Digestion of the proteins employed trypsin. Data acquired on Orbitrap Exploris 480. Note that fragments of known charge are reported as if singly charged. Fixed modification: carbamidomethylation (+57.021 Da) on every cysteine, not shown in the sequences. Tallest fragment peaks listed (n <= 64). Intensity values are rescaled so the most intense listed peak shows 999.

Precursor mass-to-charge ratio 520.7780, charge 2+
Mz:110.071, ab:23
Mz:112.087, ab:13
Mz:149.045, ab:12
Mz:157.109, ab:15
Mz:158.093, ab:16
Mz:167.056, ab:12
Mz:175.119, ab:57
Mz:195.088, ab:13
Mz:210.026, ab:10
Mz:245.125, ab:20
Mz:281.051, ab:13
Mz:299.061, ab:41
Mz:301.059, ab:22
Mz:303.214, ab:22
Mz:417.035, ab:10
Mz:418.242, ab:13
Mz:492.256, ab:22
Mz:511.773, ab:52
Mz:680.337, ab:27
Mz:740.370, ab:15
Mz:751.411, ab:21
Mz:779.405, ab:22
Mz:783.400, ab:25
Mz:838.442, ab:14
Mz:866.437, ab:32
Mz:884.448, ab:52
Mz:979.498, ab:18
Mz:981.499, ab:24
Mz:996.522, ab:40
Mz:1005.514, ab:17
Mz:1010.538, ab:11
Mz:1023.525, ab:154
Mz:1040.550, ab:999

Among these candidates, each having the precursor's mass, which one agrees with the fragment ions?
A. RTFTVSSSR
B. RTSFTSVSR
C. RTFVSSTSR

Answer B: RTSFTSVSR. Matched b and y ions stand at 5 for A, 7 for B and 5 for C.

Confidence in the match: 99%
Peak annotations: {"112.087": "immonium R-NH3", "157.109": "y1-H2O", "158.093": "y1-NH3", "175.119": "y1", "245.125": "y2-NH3", "492.256": "b4", "511.773": "prec-H2O++", "680.337": "b6", "751.411": "a7", "779.405": "b7", "783.400": "y7", "838.442": "a8", "866.437": "b8", "884.448": "y8", "1040.550": "prec"}